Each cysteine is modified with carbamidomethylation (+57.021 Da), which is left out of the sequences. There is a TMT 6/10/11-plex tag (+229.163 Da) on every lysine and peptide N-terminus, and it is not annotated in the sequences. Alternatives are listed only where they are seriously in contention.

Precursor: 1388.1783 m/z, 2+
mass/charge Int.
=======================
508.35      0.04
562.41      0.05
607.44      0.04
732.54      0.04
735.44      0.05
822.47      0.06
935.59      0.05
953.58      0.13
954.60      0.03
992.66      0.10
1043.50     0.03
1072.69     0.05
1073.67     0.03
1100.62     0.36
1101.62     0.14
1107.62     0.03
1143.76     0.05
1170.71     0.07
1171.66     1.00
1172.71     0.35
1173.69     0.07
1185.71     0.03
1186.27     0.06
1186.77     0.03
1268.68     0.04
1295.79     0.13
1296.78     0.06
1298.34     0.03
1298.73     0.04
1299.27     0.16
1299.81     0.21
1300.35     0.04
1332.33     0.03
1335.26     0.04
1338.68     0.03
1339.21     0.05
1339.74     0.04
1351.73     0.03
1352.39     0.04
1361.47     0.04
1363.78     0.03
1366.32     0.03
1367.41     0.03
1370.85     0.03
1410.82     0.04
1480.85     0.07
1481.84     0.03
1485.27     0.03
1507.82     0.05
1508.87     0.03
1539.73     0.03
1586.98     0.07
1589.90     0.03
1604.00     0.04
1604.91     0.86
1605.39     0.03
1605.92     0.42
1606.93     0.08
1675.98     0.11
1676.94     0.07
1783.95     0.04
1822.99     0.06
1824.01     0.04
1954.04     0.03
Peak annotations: 562.41: y2+ +WK; 732.54: y4+ +AV; 992.66: y6+ +ME; 1107.62: y7+ +D; 1295.79: y9+ +TS; 1410.82: y10+ +D; 1507.82: y11+ +P; 1604.91: y12+ +P; 1675.98: y13+ +A; 1822.99: y14+ +F; 1954.04: y15+ +M; 508.35: b2+ +FM; 607.44: b3+ +V; 735.44: b4+ +Q; 822.47: b5+ +S; 953.58: b6+ +M; 1100.62: b7+ +F; 1171.66: b8+ +A; 1268.68: b9+ +P; 1480.85: b11+ +PD; 1783.95: b14+ +TSD; 1586.98: y12-H2O+; 935.59: b6-H2O+; 1072.69: a7+; 1143.76: a8+; 954.60: b6+ 13C; 1101.62: b7+ 13C; 1172.71: b8+ 13C; 1296.78: y9+ 13C; 1481.84: b11+ 13C; 1508.87: y11+ 13C; 1676.94: y13+ 13C; 1824.01: y14+ 13C
Candidates:
  FMVQSMFAPPDTSDMEAVWK [0.99]
Calculated monoisotopic mass: 2774.3524 Da
Precursor mass error: -3.7 ppm
Share of listed intensity explained: 70%
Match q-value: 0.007
Protein: Vesicle-associated membrane protein-associated protein B (Vapb, Q9QY76)
Residues: 88-107

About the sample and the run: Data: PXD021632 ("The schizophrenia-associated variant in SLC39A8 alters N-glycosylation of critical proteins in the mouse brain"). Species sampled: Mus musculus. The study asks whether the schizophrenia-associated A391T variant of the manganese transporter SLC39A8 changes protein N-glycosylation in the brain, using homozygous knock-in mice compared with wild type. Cortex N-glycopeptides from several mice were enriched, TMT-labelled, pooled and fractionated by high-pH reversed phase. These runs are fractions of one multiplexed pool. The sample: material: cerebral cortex; time: adult; extract: N-glycopeptides (HILIC and multi-lectin enrichment, PNGase F deglycosylated); fraction: 14. Digestion was done with trypsin. Mass spectrometer Orbitrap Fusion Lumos, fragmentation CID. Fragment m/z values are accurate only to about 0.5.